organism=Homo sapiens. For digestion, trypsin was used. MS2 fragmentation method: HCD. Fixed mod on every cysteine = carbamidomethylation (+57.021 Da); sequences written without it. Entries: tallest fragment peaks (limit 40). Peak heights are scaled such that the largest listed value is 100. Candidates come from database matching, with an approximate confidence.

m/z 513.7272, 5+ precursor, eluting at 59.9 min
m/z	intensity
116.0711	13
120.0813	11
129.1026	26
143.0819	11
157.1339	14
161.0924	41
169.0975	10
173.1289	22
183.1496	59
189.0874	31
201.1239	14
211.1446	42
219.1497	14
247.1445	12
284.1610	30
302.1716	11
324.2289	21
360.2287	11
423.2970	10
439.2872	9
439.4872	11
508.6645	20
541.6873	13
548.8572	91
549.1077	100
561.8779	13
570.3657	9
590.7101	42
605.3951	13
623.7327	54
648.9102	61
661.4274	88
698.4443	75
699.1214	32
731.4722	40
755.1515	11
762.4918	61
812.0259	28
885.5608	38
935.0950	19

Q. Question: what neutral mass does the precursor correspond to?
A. 2563.600 Da, where the mass equals 5 times (m/z − 1.00728).

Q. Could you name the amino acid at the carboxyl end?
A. The residue is arginine (R).

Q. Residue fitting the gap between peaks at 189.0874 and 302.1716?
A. Here the gap is 113.0842, a match for leucine or isoleucine (L/I) with its residue mass of 113.0841.

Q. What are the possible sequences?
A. TSLAPIIVFVKVSSPKVLQRLIR
P(correct): 99%

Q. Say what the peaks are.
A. imm F at 120.0813; a2 at 161.0924; internal-AP at 169.0975; internal-SL-CO at 173.1289; internal-PI-CO at 183.1496; b2 at 189.0874; internal-SL at 201.1239; internal-PI at 211.1446; internal-VF-CO at 219.1497; internal-VF at 247.1445; b3-H2O at 284.1610; b3 at 302.1716; internal-PII at 324.2289; internal-IVF at 360.2287; internal-PIIV at 423.2970; y13 3+ at 508.6645; y14 3+ at 541.6873; y9 2+ at 561.8779; internal-PIIVF at 570.3657; y15 3+ at 590.7101; y10 2+ at 605.3951; y16 3+ at 623.7327; y11 2+ at 648.9102; y17 3+ at 661.4274; y12 2+ at 698.4443; y18 3+ at 699.1214; y19 3+ at 731.4722; y20 3+ at 755.1515; y13 2+ at 762.4918; y14 2+ at 812.0259; y15 2+ at 885.5608; y16 2+ at 935.0950

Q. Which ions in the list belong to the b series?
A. b2 and b3.

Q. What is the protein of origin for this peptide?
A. Voltage-dependent L-type calcium channel subunit beta-3 (CACNB3, P54284), residues 283 to 305.